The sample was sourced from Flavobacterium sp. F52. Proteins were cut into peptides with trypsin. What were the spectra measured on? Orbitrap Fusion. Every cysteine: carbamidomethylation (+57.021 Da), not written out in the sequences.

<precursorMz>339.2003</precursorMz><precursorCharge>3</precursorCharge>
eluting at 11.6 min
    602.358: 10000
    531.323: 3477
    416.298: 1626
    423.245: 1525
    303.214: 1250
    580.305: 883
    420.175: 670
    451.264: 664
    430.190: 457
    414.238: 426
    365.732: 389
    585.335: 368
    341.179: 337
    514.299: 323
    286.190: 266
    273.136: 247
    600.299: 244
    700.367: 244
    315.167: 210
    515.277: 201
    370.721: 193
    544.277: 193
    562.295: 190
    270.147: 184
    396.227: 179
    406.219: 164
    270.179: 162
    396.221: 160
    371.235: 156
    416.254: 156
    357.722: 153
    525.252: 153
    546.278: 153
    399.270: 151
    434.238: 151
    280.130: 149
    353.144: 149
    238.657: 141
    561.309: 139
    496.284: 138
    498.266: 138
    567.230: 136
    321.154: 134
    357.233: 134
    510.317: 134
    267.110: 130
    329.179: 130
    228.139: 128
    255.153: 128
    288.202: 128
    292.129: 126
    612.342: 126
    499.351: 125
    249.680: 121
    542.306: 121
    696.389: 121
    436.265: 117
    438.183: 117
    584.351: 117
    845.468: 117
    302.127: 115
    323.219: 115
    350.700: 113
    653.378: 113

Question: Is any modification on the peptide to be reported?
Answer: None to report.

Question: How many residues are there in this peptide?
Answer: 9 amino acid residues.

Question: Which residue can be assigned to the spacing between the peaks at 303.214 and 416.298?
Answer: The gap is 113.084, which matches leucine or isoleucine (L/I), residue mass 113.084.

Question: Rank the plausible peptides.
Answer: GIDKADIKR (almost certain, 99%)

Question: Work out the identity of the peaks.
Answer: 286.19: y2-NH3; 303.21: y2; 315.17: int. DKA; 365.73: y6²⁺; 396.23: b4-H2O; 399.27: y3-NH3; 414.24: b4; 416.30: y3; 423.25: y7²⁺; 430.19: int. DKAD; 514.30: y4-NH3; 531.32: y4; 584.35: y5-H2O; 585.34: y5-NH3; 600.30: b6; 602.36: y5

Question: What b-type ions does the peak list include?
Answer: b4 and b6.

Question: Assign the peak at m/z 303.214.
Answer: The ion y2 accounts for m/z 303.214: the last 2 residues (KR), charge 1+.